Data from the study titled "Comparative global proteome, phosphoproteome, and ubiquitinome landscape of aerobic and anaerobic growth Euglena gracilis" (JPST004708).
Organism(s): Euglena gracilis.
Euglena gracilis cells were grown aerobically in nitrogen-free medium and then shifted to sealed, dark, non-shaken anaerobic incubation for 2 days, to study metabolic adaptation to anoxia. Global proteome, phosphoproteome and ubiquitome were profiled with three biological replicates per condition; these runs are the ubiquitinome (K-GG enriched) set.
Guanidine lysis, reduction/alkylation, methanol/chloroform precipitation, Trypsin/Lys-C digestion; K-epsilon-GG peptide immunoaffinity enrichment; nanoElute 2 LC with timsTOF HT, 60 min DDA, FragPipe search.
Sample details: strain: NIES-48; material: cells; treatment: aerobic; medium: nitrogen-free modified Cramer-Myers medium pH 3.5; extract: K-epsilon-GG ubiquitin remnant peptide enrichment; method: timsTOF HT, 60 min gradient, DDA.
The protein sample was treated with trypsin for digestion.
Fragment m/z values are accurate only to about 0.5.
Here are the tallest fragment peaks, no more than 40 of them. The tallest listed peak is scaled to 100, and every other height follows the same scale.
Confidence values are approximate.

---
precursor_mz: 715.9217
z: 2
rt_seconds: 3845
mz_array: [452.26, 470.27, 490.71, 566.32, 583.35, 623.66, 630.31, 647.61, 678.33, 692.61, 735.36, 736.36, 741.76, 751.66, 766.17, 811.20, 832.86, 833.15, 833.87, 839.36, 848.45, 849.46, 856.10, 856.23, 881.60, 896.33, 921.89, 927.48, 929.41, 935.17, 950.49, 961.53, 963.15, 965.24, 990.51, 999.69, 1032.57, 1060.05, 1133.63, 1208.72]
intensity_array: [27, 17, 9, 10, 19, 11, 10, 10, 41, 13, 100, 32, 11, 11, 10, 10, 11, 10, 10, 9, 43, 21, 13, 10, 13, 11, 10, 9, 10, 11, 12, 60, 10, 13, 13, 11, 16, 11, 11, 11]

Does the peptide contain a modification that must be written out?
The answer is no.

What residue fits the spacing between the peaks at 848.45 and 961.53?
It works out to 113.08, which fits leucine or isoleucine (L/I) (residue mass 113.08).

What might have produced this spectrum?
LALTALLGFEVQR (99%)

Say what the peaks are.
* 678.33 = y5
* 735.36 = y6
* 848.45 = y7
* 961.53 = y8
* 1032.57 = y9
* 1133.63 = y10
* 470.27 = b5
* 583.35 = b6
* 452.26 = b5-H2O
* 736.36 = y6 iso1
* 849.46 = y7 iso1

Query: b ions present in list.
b5 and b6.

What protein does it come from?
Light-harvesting complex I LH38 proteins (P08976), residues 132 to 144 (not unique: other genes encoding it, 3).